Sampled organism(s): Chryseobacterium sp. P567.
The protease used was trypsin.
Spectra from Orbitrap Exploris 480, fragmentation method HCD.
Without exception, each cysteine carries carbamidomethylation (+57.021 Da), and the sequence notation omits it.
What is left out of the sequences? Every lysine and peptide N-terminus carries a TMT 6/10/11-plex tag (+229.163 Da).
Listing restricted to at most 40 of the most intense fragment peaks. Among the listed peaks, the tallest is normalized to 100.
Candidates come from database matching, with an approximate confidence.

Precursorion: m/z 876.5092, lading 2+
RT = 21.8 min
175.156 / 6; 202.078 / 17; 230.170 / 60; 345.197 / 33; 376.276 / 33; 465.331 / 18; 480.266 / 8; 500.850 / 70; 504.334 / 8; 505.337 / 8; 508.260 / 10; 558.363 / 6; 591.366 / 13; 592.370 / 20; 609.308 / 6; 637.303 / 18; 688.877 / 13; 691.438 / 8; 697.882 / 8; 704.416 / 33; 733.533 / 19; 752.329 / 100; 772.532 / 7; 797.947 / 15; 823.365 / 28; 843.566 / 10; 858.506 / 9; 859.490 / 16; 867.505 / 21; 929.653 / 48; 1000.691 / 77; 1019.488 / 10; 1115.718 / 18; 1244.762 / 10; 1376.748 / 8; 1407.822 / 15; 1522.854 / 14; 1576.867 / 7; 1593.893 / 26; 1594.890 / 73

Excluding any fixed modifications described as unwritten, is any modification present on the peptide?
No modification to report.

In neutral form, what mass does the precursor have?
With 1.00728 as the proton mass, (m/z − 1.00728) × 2 = 1751.004 Da.

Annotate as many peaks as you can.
{"376.276": "y1 +K", "733.533": "y2 +K", "929.653": "y4 +PV", "465.331": "y4^2", "1000.691": "y5 +A", "500.850": "y5^2", "1115.718": "y6 +D", "558.363": "y6^2", "1244.762": "y7 +E", "1407.822": "y8 +Y", "704.416": "y8^2", "345.197": "b1 +D", "508.260": "b2 +Y", "637.303": "b3 +E", "752.329": "b4 +D", "823.365": "b5 +A", "1019.488": "b7 +PV", "1376.748": "b8 +K", "688.877": "b8^2", "480.266": "a2", "609.308": "a3", "867.505": "prec-18^2", "230.170": "whole tag"}

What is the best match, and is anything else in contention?
DYEDAPVKK (prob. 99%)

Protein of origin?
OmpA family protein (EU348_05920, A0A411DK54, Chryseobacterium indologenes), residues 488 to 496 (shared; other genes: 1).